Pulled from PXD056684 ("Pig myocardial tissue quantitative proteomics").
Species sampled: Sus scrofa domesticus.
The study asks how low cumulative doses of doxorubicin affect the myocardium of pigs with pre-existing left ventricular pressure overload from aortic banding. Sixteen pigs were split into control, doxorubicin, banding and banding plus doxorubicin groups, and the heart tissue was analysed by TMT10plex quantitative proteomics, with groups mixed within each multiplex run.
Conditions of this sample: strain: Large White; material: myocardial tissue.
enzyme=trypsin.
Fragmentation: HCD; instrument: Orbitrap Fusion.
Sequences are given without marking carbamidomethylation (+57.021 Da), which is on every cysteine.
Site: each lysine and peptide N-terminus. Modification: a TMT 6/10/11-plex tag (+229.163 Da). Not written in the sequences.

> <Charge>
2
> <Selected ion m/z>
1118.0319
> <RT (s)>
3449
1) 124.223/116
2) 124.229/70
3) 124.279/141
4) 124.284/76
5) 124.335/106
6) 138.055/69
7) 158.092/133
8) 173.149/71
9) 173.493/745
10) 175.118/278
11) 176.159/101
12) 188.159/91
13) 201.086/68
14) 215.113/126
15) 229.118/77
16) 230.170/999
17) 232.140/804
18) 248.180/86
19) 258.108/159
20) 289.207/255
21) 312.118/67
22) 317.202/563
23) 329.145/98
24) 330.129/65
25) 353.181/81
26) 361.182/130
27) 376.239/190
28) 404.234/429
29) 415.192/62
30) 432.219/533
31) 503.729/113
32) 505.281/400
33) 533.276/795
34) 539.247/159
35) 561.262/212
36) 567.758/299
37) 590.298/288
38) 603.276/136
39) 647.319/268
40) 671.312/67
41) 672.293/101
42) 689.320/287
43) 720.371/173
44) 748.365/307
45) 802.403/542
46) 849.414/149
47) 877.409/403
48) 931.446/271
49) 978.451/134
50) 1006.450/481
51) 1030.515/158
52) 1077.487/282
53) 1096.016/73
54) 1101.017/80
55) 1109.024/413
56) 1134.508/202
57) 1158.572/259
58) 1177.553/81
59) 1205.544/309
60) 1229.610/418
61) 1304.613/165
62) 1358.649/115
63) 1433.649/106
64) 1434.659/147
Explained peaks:
y1-NH3	158.092
y1	175.118
internal EA	201.086
y2-NH3	215.113
internal VE	229.118
whole tag	230.170
y2	232.140
internal QE	258.108
a1	289.207
internal EEA-H2O	312.118
b1	317.202
internal QEA	329.145
internal EEA	330.129
y3	361.182
a2	376.239
b2	404.234
y4-NH3	415.192
y4	432.219
a3	505.281
b3	533.276
y5	561.262
b4	590.298
b5	647.319
y6-H2O	671.312
y6-NH3	672.293
y6	689.320
a6	720.371
b6	748.365
y7	802.403
a7	849.414
b7	877.409
y8	931.446
a8	978.451
b8	1006.450
y9	1030.515
b9	1077.487
p-H2O++	1109.024
b10	1134.508
y11	1158.572
a11	1177.553
b11	1205.544
y12	1229.610
b12	1304.613
y13	1358.649
b13	1433.649
b13 13C	1434.659
Call: SSEGGTEEAGAVEIQEAEGR
Confidence in the match: very strong, 99%
Runners-up: none found
Molecular formula: C87[13C]4H148N25[15N]O39 | Share of listed intensity explained: 83% | Bonds covered: 19 of 19 | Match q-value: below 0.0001 | Measured neutral mass: 2234.049 Da | Residues the ladder does not order: none